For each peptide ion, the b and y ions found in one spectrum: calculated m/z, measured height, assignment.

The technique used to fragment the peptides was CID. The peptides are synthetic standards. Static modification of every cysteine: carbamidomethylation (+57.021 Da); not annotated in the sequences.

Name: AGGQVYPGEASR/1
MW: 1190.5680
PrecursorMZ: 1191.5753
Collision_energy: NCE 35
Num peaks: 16
333.188 10 y3
413.214 12 b5
462.231 5 y4
519.252 8 y5
576.278 16 b6
616.305 91 y6
673.330 5 b7
730.352 3 b8
779.368 67 y7
859.394 26 b9
878.437 35 y8
930.432 19 b10
1006.495 16 y9
1017.464 22 b11
1063.517 100 y10
1120.538 13 y11

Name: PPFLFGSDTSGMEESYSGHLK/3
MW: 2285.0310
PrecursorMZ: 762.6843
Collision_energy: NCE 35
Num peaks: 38
260.197 10 y2
271.158 3 y5++
342.181 13 b3
396.206 11 y7++
397.256 16 y3
454.277 33 y4
455.265 21 b4
460.727 15 y8++
525.249 15 y9++
541.309 61 y5
590.769 10 y10++
602.334 33 b5
659.355 16 b6
662.796 30 y12++
704.373 61 y6
713.319 18 y13++
746.387 43 b7
770.833 2 y14++
791.405 85 y7
814.349 3 y15++
842.860 16 y16++
861.414 41 b8
916.394 20 y17++
920.447 85 y8
962.462 26 b9
972.936 10 y18++
1013.928 38 b19++
1046.470 26 y19++
1049.494 97 b10
1070.470 57 b20++
1094.996 15 y20++
1106.515 100 b11
1180.530 13 y10
1237.556 41 b12
1366.598 18 b13
1425.631 2 y13
1495.641 7 b14
1745.736 3 b16

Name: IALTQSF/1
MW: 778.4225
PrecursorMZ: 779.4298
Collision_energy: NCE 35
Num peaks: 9
253.118 6 y2
298.213 8 b3
381.177 43 y3
399.260 21 b4
482.225 49 y4
527.319 100 b5
595.309 58 y5
614.351 85 b6
666.346 4 y6

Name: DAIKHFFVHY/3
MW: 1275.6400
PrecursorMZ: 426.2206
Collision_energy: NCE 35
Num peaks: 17
160.074 1 y2++
182.081 21 y1
187.071 12 b2
283.158 11 b5++
300.155 4 b3
319.140 8 y2
356.692 57 b6++
418.208 21 y3
479.761 5 b8++
489.253 25 y7++
545.795 100 y8++
548.290 85 b9++
565.277 35 y4
581.314 13 y9++
712.345 14 y5
849.404 11 y6
958.515 1 b8

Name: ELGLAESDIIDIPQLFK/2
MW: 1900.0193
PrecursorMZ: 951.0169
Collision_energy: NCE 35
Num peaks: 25
294.181 2 y2
407.265 3 y3
413.239 2 b4
484.277 2 b5
613.319 3 b6
632.377 100 y5
700.351 2 b7
744.901 2 y13++
745.461 17 y6
815.378 6 b8
829.954 3 y15++
860.488 33 y7
928.462 16 b9
973.572 28 y8
1041.546 13 b10
1086.656 10 y9
1156.573 15 b11
1201.683 10 y10
1269.657 43 b12
1288.715 17 y11
1417.757 11 y12
1488.794 11 y13
1494.769 1 b14
1607.853 3 b15
1754.921 3 b16

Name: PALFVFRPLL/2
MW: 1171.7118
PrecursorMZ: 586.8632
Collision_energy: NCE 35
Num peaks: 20
169.097 7 b2
245.186 2 y2
282.181 33 b3
342.239 23 y3
416.247 4 b7++
429.250 33 b4
464.774 6 b8++
498.340 26 y4
502.818 5 y8++
521.316 38 b9++
528.318 56 b5
538.337 6 y9++
645.408 100 y5
675.386 15 b6
744.477 84 y6
831.488 48 b7
891.545 77 y7
1004.629 44 y8
1041.624 2 b9
1075.666 7 y9